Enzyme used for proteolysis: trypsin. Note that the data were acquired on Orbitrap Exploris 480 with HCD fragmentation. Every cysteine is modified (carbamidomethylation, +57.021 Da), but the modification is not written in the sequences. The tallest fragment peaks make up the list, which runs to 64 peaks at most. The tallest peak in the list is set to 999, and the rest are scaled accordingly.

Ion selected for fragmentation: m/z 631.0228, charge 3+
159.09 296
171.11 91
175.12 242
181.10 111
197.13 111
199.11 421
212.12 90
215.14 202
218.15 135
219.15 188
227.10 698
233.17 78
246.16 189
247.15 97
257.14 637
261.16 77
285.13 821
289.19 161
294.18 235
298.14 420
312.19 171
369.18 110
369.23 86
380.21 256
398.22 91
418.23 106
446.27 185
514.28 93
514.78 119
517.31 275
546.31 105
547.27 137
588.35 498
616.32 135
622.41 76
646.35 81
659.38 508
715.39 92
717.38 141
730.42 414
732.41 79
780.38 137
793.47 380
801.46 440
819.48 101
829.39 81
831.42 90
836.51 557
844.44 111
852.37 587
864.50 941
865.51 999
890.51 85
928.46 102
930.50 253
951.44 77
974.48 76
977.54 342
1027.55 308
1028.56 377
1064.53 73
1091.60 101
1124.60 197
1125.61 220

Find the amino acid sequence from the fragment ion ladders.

The precursor at m/z 631.0228, charge 3+, has a neutral mass of 1890.047 Da.

y-ion series, C-terminus onward, starting at 19.018 (water plus a proton):
y1 175.12: +156.10 = R
y2 246.16: +71.04 = A
y4 446.27: +200.11 = tentatively L/I + S, or T + V, order unknown
y5 517.31: +71.04 = A
y6 588.35: +71.04 = A
y7 659.38: +71.03 = A
y8 730.42: +71.04 = A
y9 801.46: +71.04 = A
y10 930.50: +129.04 = E
y11 1027.55: +97.05 = P
The last y ion falls 863.50 short of MH+, which corresponds to residues left unassigned

b-ion ladder, read starting at the N-terminus, from a single proton (1.007):
b ion 622.41: +621.40 = residues left unassigned
b ion 793.47: +171.06 = tentatively G + N, order unknown
b ion 864.50: +71.03 = A

So far the sequence reads [621.40][171.06]APEAAAAA[200.11]AR, with masses in place of the unread parts.

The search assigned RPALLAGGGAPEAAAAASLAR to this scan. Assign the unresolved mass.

621.40 = RPALLA (calculated 621.396)
171.06 = GGG (calculated 171.064)
200.11 = SL (calculated 200.116)
Total: 1890.044 Da calculated, 1890.047 Da from the precursor.

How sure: 99%
Marked peaks: 175.12 (y1), 246.16 (y2), 446.27 (y4), 517.31 (y5), 588.35 (y6), 659.38 (y7), 730.42 (y8), 801.46 (y9), 930.50 (y10), 1027.55 (y11), 514.28 (y11 2+), 622.41 (b6), 793.47 (b9), 864.50 (b10), 836.51 (a10), 298.14 (internal APE), 369.18 (internal APEA), 514.78 (y11 2+ isotope), 865.51 (b10 isotope), 1028.56 (y11 isotope)
Likely also present: HFLFAVEEAAK/2 at m/z 631.33, with 218.15 (y2), 285.13 (b2), 289.19 (y3), 398.22 (b3), 547.27 (y5), 616.32 (b5), 715.39 (b6), 717.38 (y7), 844.44 (b7), 977.54 (y9), 1124.60 (y10)